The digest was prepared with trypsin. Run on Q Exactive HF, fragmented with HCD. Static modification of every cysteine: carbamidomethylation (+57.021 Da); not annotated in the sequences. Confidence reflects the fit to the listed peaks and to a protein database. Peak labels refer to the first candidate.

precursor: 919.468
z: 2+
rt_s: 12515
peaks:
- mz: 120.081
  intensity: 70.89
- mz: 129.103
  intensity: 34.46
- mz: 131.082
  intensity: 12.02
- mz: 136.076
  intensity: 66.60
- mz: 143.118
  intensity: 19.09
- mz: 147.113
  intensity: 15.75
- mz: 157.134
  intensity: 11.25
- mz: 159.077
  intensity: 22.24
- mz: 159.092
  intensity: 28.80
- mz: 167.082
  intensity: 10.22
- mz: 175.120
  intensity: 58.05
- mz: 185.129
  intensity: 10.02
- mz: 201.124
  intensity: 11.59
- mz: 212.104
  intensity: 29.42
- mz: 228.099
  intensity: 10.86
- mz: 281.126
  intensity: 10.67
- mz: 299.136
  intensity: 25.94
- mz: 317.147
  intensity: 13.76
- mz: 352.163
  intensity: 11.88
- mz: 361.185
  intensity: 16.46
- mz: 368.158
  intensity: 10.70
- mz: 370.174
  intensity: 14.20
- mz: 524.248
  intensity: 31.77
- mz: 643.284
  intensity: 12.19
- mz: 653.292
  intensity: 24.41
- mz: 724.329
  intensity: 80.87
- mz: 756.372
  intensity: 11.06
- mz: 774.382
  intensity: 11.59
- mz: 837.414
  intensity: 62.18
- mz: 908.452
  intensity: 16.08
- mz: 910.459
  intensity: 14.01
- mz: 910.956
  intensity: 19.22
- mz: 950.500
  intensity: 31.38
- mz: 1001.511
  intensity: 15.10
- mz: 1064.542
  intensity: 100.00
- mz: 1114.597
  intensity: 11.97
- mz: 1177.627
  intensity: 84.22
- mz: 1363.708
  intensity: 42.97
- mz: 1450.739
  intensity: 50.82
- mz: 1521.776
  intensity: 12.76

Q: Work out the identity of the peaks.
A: [(1064.54, "y9"), (1177.63, "y10"), (724.33, "y6"), (136.08, "imm. Y"), (837.41, "y7"), (175.12, "y1"), (1450.74, "y12"), (1363.71, "y11"), (524.25, "y4"), (950.50, "y8"), (212.10, "b3-18"), (159.09, "imm. W"), (299.14, "b4-18"), (653.29, "y5"), (159.08, "b2"), (910.96, "precursor-17^2"), (361.19, "y3"), (1001.51, "b10"), (370.17, "b5-18"), (910.46, "precursor-18^2"), (317.15, "b4"), (1521.78, "y13"), (643.28, "b7-18"), (131.08, "a2"), (1114.60, "b11"), (774.38, "b8"), (157.13, "int IA-28"), (756.37, "b8-18"), (185.13, "int IA")]

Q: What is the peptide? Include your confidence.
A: {"ASASASWLNLIAEYADR": "99%"}

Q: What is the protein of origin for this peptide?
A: Peptidase C1A papain C-terminal domain-containing protein (A0A8R1WHM5), residues 47 to 63; it is shared, with other genes numbering 1.

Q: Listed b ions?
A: b2, b4, b8, b10 and b11.

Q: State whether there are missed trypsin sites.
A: No missed sites.